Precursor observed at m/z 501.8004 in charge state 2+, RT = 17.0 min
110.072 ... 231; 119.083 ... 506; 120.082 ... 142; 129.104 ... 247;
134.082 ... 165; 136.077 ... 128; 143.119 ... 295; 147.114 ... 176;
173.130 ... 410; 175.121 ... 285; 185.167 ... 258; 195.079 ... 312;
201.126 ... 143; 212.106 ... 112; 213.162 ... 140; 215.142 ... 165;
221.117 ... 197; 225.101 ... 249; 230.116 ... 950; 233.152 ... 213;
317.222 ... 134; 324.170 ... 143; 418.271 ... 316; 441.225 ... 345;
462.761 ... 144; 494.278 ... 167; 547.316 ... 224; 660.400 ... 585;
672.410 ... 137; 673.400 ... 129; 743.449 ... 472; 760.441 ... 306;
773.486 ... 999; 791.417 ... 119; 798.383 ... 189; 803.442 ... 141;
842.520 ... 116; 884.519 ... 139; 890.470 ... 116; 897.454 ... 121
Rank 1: TQILETGIK (prob. 0.99)
Mods: none; Formula: C44H79N11O15; Theoretical neutral mass: 1001.5757 Da; Precursor error: +10.5 ppm; Matched intensity: 39%; Bond coverage: 6 of 8
Annotation: 773.49 is y7 | 230.12 is b2 | 660.40 is y6 | 418.27 is y4 | 129.10 is y1-H2O | 547.32 is y5 | 147.11 is y1 | 201.13 is y4-NH3²⁺ | 884.52 is y8-NH3 | 317.22 is y3 | 212.11 is b2-H2O
Likely interfering peptide: GISHVIVDEIHER, charge 3, m/z 501.94; its peaks: 175.12 is y1 | 441.23 is y3 | 494.28 is b5 | 798.38 is y6 | 897.45 is y7

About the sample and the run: Digested with trypsin. Fragmentation: HCD; instrument: Orbitrap Fusion.